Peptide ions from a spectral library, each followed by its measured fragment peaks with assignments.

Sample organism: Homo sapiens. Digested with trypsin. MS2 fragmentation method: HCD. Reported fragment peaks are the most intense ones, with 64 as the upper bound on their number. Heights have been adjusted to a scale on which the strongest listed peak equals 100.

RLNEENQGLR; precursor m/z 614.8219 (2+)
101.071	18	Imm-Q
112.087	7	Imm-R-NH3
115.087	5	?
129.102	5	?
147.113	4	?
157.108	6	y1-H2O
158.092	10	y1-NH3
175.119	31	y1
183.149	4	?
185.127	10	?
198.897	5	?
200.139	7	int LN-CO
217.137	5	?
225.170	6	?
228.134	10	int LN
242.149	6	?
245.131	11	?
250.086	3	?
253.166	3	b2-NH3
254.135	6	?
260.196	8	?
271.176	5	y2-NH3
288.203	10	y2
327.175	3	?
328.198	5	y3-NH3
339.166	5	?
344.200	3	?
353.204	7	?
356.192	43	?
370.244	8	?
371.228	10	?
384.236	4	b3
388.255	12	?
462.714	3	b8-NH3++
469.276	6	?
471.225	5	b8++
485.283	3	a4
501.342	4	?
513.277	8	b4
585.299	4	?
587.326	10	y5
593.815	3	?
597.344	11	?
597.798	6	?
598.354	15	?
605.816	5	parent-H2O++
606.309	100	parent-NH3++
625.295	4	b5-NH3
642.320	13	b5
716.368	10	y6
756.363	8	b6
845.416	4	y7
856.430	4	a7
884.420	6	b7
924.415	7	b8-NH3
941.441	14	b8
959.451	15	y8
1009.502	5	?
1026.530	13	a9
1037.503	3	b9-NH3
1054.526	9	b9
1072.536	15	y9
1082.524	3	?
1169.590	6	?
Confidence: very high

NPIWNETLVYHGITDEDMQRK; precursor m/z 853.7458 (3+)
110.071	8	Imm-H
129.102	9	y1-H2O
136.076	7	Imm-Y
146.116	4	?
159.092	8	Imm-W
166.725	4	?
167.895	4	?
183.148	12	int PI-CO
184.108	9	a2
190.438	5	?
195.075	9	b2-NH3
211.143	10	int PI
212.102	34	b2
255.018	6	?
266.147	22	?
307.177	27	b3-H2O
308.157	58	b3-NH3
317.106	7	?
325.186	90	b3
383.161	7	?
425.375	7	?
458.236	7	?
509.994	9	?
562.310	12	y4
665.315	13	y11++
796.872	11	?
806.377	9	y6
816.067	16	?
848.070	15	parent-NH3+++
848.382	9	?
862.429	7	?
903.433	15	y15++
917.723	9	?
922.404	8	?
967.959	16	y16++
968.472	14	b8
1022.449	15	y8
1024.983	45	y17++
1025.488	83	y17++ 13C
1045.483	9	?
1054.465	14	?
1109.529	9	y18-NH3++
1117.537	24	y9-H2O
1118.030	100	y18++
1119.502	9	?
1174.589	12	y19++
1192.567	16	y10
1329.623	29	y11
1492.691	14	y12
2614.598	10	?
Confidence: very high

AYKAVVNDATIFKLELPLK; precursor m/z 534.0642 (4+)
120.081	22	Imm-F
129.102	100	y1-H2O
130.086	22	y1-NH3
136.076	64	Imm-Y
143.118	10	?
147.113	34	y1
183.149	15	int LP-CO
185.165	37	?
187.144	36	int TI-CO
207.113	70	a2
211.144	10	int LP
213.159	9	?
215.139	16	int TI
230.077	20	int ND
235.107	24	b2
239.094	10	?
253.160	19	?
260.196	15	y2
276.171	19	int FK
280.185	14	?
299.207	11	int KAV
301.113	11	int NDA
302.693	12	?
357.250	69	y3
363.202	10	b3
384.151	13	?
398.274	10	int KAVV
416.228	11	b4-H2O
420.779	11	y7++
431.226	8	b8++
434.235	27	b4
443.251	19	?
470.336	31	y4
484.313	10	int KLEL
490.268	9	?
494.315	29	y8++
505.314	9	?
512.313	11	?
514.311	21	?
550.858	19	y9++
578.833	13	?
599.375	18	y5
601.381	42	y10++
627.344	20	?
628.366	46	?
631.384	25	?
632.380	35	b6
634.047	10	?
636.903	26	y11++
684.908	37	?
686.895	17	?
694.419	21	y12++
694.911	13	?
695.898	42	?
712.459	49	y6
737.382	13	?
742.926	11	y13-NH3++
745.436	15	?
751.436	25	y13++
790.416	8	?
840.555	30	y7
850.482	13	?
861.443	22	b8
987.623	56	y8
Confidence: very high

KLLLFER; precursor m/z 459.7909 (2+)
120.081	1	Imm-F
129.102	57	?
149.044	2	?
158.092	1	y1-NH3
167.055	4	?
175.118	12	y1
197.164	16	?
199.180	6	int LL-CO
214.190	2	a2
221.083	2	?
224.175	6	b2-H2O
225.042	5	?
225.159	7	b2-NH3
227.175	5	int LL
239.094	8	?
242.185	5	b2
277.117	1	int FE
287.133	2	y2-NH3
295.102	2	?
299.060	6	?
304.160	2	y2
321.054	2	?
327.275	1	a3
333.190	2	?
337.258	4	b3-H2O
338.240	2	b3-NH3
339.063	2	?
355.269	4	b3
369.120	1	?
434.201	5	y3-NH3
440.357	1	a4
451.226	13	y3
451.279	8	parent-NH3++
468.351	2	b4
547.287	2	y4-NH3
564.312	32	y4
577.256	1	?
660.371	2	y5-NH3
677.395	100	y5
690.340	3	?
773.454	1	y6-NH3
790.479	66	y6
800.465	5	?
803.419	2	?
Confidence: very high

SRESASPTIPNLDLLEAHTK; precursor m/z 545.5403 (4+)
101.071	9	?
102.055	10	Imm-E
104.053	8	?
110.072	36	Imm-H
120.081	50	?
129.102	12	y1-H2O
130.086	10	y1-NH3
136.076	34	?
147.113	19	y1
155.127	8	?
169.134	14	?
171.113	9	?
173.128	10	?
175.119	12	?
181.097	11	?
185.127	9	?
196.996	13	?
197.129	13	?
199.180	18	?
201.123	100	?
212.103	32	?
215.139	9	?
227.175	12	?
229.118	33	?
242.150	14	?
252.180	14	?
286.139	60	int SPT
325.186	9	int IPN
343.234	9	?
346.123	12	?
346.706	8	?
353.227	10	?
385.220	8	y3
415.145	8	?
423.187	9	?
440.214	30	int PNLD
441.237	9	?
442.235	12	?
448.194	8	?
456.258	10	y4
503.257	8	a5
519.231	12	?
528.226	8	?
531.252	16	b5
538.281	9	?
585.298	19	y5
590.289	11	a6
600.273	12	b6-H2O
618.283	31	b6
625.840	22	y11++
639.830	20	?
648.380	10	?
692.407	84	?
696.874	8	?
698.383	18	y6
777.424	9	?
798.373	27	b8-H2O
811.468	11	y7
816.384	21	b8
862.517	46	?
911.458	8	b9-H2O
921.464	10	?
926.493	15	y8
976.542	9	?
Confidence: very high